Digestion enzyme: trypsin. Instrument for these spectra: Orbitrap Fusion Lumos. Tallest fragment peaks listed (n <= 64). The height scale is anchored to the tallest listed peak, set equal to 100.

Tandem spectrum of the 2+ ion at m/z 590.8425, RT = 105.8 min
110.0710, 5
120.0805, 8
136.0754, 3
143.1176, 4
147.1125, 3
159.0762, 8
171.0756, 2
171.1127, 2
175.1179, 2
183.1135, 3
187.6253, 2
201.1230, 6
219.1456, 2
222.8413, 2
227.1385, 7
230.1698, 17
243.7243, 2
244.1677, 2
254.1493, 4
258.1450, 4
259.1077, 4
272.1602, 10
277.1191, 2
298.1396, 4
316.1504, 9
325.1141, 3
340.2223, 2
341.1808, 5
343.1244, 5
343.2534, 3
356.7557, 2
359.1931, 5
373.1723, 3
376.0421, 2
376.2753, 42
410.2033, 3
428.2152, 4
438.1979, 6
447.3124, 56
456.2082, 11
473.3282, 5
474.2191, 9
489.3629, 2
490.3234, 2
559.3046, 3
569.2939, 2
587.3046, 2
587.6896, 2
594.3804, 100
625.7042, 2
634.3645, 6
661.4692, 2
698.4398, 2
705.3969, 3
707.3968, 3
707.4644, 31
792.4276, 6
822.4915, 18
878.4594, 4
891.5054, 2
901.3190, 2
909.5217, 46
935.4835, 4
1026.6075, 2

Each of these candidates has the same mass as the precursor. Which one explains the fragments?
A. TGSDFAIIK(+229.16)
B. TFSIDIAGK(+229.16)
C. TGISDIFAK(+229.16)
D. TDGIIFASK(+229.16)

Answer: C
Totals of matched b and y ions: 3 for A, 1 for B, 11 for C and 1 for D.

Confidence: almost certain
Assigned peaks:
| m/z | ion |
|---|---|
| 376.28 | y1 |
| 447.31 | y2 |
| 594.38 | y3 |
| 707.46 | y4 |
| 822.49 | y5 |
| 909.52 | y6 |
| 159.08 | b2 |
| 272.16 | b3 |
| 359.19 | b4 |
| 474.22 | b5 |
| 587.30 | b6 |
| 891.51 | y6-H2O |
| 254.15 | b3-H2O |
| 341.18 | b4-H2O |
| 456.21 | b5-H2O |
| 569.29 | b6-H2O |
| 244.17 | a3 |
| 559.30 | a6 |
| 143.12 | internal-GI-CO |
| 171.11 | internal-GI |
| 183.11 | internal-IS-H2O |
| 201.12 | internal-IS |
| 258.15 | internal-GIS |
| 298.14 | internal-ISD-H2O |
| 316.15 | internal-ISD |
| 373.17 | internal-GISD |
| 120.08 | immonium F |
| 230.17 | whole tag |